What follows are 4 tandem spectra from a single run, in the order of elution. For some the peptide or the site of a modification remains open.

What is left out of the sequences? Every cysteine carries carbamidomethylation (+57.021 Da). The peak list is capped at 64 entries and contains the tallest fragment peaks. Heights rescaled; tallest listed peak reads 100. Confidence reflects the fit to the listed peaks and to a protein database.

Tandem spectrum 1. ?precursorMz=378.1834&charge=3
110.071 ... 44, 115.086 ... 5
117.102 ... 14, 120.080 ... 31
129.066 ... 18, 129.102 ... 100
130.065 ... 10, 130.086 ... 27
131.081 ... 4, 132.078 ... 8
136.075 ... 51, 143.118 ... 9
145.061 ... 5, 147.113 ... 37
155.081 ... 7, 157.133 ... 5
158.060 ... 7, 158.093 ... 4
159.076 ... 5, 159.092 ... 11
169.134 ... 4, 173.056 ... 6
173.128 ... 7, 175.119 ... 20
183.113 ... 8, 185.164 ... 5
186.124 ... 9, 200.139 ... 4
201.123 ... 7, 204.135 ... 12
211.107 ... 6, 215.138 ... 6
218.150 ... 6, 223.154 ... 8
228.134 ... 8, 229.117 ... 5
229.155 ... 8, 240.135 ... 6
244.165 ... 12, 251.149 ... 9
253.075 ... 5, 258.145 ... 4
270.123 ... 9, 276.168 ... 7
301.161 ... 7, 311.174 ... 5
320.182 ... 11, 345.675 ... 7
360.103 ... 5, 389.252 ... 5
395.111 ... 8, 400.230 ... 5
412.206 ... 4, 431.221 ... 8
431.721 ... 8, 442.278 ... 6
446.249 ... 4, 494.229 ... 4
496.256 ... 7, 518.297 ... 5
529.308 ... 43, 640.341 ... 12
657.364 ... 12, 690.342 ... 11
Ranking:
1. GAQWGDEGKGK | confident
Fragment matches: 129.066 -> b2; 129.102 -> y1-H2O; 130.086 -> y1-NH3; 147.113 -> y1; 159.092 -> imm. W; 186.124 -> y2-H2O; 204.135 -> y2; 345.675 -> y7 2+; 389.252 -> y4; 494.229 -> y9-NH3 2+; 518.297 -> y5; 690.342 -> y7

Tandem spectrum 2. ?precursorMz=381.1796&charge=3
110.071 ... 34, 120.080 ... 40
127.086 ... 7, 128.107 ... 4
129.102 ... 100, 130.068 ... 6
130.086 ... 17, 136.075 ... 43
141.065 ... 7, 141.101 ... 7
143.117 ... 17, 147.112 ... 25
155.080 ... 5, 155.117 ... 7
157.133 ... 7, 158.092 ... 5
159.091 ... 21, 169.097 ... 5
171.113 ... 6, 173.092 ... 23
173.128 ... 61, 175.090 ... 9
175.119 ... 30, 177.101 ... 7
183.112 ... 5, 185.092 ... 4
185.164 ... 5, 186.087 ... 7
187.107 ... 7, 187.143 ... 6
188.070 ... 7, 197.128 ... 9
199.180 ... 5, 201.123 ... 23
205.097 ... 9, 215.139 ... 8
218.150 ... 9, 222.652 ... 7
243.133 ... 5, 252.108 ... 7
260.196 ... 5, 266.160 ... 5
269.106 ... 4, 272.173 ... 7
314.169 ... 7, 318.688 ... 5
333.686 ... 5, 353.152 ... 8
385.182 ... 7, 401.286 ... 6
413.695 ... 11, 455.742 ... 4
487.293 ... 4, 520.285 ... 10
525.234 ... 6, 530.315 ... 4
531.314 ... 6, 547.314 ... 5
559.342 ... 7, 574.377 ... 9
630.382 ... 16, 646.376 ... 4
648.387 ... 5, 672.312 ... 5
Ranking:
1. TVDGPSHKDW | leaning
Fragment matches: 110.071 -> imm. H; 159.091 -> imm. W; 173.128 -> a2; 183.112 -> b2-H2O; 201.123 -> b2; 205.097 -> y1; 385.182 -> y6 2+; 413.695 -> y7 2+; 672.312 -> y5

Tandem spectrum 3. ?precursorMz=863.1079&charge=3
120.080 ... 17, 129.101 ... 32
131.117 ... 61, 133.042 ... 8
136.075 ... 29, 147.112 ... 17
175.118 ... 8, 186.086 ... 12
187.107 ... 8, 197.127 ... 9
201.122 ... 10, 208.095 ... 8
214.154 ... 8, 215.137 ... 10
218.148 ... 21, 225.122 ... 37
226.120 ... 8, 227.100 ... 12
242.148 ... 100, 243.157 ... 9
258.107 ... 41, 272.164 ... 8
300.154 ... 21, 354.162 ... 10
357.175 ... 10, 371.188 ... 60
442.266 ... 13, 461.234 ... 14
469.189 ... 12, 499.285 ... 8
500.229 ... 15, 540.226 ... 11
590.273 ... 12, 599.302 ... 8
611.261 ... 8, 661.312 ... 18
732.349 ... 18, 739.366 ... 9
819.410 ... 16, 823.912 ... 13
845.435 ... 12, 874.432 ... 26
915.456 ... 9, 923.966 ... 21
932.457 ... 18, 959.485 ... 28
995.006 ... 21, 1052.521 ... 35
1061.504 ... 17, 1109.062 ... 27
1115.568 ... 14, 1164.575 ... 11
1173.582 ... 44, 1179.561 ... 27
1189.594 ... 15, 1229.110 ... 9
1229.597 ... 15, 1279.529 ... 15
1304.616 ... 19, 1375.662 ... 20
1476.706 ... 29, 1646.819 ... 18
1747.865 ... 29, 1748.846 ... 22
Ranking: none found

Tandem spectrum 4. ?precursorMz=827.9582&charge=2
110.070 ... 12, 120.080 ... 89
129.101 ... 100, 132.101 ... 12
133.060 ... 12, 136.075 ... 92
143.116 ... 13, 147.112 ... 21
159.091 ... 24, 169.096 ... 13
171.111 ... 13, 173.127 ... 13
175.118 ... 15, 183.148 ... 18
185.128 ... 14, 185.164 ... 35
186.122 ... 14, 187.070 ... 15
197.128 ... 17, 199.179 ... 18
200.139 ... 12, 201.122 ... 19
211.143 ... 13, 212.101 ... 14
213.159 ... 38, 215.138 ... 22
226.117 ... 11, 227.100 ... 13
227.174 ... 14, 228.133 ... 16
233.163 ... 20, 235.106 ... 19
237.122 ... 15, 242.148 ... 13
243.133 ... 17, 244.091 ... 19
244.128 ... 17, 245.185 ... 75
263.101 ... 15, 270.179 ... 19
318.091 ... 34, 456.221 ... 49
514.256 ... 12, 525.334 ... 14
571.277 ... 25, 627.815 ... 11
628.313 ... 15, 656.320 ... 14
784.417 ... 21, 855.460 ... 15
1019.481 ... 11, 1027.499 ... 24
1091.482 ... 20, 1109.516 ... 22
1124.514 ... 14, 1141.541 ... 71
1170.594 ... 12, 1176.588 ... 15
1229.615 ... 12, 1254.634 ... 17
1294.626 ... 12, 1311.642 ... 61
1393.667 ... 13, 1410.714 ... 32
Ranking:
1. KLLDQGEAGDNVGLLL | fairly confident
Fragment matches: 132.101 -> y1; 227.174 -> y2-H2O; 245.185 -> y2; 514.256 -> b10 2+; 571.277 -> b11 2+; 784.417 -> b7; 855.460 -> b8; 1027.499 -> b10; 1124.514 -> b11-NH3; 1141.541 -> b11; 1410.714 -> b14

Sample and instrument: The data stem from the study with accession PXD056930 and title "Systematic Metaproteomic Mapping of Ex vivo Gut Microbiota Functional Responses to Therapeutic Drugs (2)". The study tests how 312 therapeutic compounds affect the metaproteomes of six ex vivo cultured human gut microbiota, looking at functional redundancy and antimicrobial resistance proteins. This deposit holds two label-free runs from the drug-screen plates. Recorded for this sample: organism: human gut metagenome; material: feces (ex vivo cultured gut microbiota). The peptides come from proteins digested with trypsin. The peptide ions were fragmented by HCD; the mass spectrometer was Orbitrap Exploris 480.